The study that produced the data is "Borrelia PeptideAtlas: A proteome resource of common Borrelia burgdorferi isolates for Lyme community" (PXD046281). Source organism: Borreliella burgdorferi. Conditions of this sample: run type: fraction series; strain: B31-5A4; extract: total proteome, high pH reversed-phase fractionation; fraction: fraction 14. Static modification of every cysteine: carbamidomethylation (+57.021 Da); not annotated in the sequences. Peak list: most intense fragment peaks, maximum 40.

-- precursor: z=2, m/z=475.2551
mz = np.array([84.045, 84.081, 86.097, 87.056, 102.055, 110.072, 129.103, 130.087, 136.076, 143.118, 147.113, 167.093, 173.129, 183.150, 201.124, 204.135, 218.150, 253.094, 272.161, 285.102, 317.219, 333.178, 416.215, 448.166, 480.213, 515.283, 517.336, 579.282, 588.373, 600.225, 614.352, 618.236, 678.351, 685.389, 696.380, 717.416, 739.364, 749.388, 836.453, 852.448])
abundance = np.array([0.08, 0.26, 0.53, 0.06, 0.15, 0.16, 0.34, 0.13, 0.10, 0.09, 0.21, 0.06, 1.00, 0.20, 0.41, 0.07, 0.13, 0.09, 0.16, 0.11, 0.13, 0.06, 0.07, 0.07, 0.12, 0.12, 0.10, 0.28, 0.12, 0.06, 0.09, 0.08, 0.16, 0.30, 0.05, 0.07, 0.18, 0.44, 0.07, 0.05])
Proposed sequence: SLAVVM[Oxidation]EGK - confident
Mods: oxidation on M6
Calculated monoisotopic mass: 948.4950 Da
Error: +0.7 ppm
Intensity explained: 71%
Cleavages seen: 7 of 8
Peak annotations:
a(2): 173.129
imm. L/I: 86.097
y(7): 749.388
b(2): 201.124
y(1)-H2O: 129.103
y(7)-CH4SO: 685.389
y(5): 579.282
imm. K-NH3: 84.081
y(1): 147.113
b(3): 272.161
y(6): 678.351
imm. E: 102.055
y(1)-NH3: 130.087
y(4): 480.213
y(5)-CH4SO: 515.283
y(6)-CH4SO: 614.352
imm. E-H2O: 84.045
y(4)-CH4SO: 416.215
y(2): 204.135
y(3): 333.178